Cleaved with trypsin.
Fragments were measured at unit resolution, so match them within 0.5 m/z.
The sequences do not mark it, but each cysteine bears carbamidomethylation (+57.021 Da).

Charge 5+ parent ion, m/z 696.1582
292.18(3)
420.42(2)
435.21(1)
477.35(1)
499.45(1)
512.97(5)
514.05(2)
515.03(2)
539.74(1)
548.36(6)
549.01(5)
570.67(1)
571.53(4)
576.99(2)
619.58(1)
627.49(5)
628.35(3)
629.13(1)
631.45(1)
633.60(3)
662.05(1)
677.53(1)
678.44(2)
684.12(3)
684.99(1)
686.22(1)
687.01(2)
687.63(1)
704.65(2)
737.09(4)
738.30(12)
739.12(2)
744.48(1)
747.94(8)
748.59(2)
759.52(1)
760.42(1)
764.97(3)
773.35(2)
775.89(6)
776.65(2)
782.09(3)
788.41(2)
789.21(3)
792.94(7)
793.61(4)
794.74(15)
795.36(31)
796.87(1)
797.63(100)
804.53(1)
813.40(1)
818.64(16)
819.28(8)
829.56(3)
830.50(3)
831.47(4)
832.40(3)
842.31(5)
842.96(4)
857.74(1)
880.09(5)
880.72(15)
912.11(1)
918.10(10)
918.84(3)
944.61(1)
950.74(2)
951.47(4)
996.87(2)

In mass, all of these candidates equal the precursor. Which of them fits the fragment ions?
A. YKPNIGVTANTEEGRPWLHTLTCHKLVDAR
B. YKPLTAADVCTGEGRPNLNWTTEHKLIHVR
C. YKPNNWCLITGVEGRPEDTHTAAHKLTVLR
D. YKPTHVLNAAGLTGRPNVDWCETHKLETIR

Answer D: YKPTHVLNAAGLTGRPNVDWCETHKLETIR.

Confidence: 99%
Assignments:
292.18 → b2
738.30 → y18+++
794.74 → y20+++ or y12++
818.64 → y21+++
918.10 → y24+++